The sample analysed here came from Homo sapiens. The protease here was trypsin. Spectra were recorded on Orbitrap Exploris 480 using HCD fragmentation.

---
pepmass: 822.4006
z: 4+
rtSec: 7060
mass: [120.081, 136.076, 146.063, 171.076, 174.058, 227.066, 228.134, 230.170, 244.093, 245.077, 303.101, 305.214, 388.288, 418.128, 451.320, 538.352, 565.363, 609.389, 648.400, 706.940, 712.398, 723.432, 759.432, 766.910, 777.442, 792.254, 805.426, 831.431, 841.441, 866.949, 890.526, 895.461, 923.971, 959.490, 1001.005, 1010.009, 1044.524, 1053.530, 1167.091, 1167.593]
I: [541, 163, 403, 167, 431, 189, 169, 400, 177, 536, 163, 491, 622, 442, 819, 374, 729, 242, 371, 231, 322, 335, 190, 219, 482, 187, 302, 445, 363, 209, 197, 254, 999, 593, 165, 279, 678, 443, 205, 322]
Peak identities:
451.320  y1
538.352  y2
609.389  y3
723.432  y4
706.940  y8 2+
174.058  b1
303.101  b2
418.128  b3
792.254  b6
146.063  a1
120.081  imm F
136.076  imm Y
305.214  tag ion
Shortlist:
1) (ac)-MEDMNEYSNIEEFAEGSK(tmtpro)INASK(tmtpro) | 90%
Formula: C128[13C]14H222N30[15N]4O50S2
Theoretical neutral mass: 3285.5667 Da
Share of listed intensity explained: 32%
Cleavages seen: 9 of 22
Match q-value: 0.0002
Protein: Heterogeneous nuclear ribonucleoprotein D-like (HNRNPDL, O14979)
Residues the ladder does not order: M4-E6, Y7-E15, G16-I19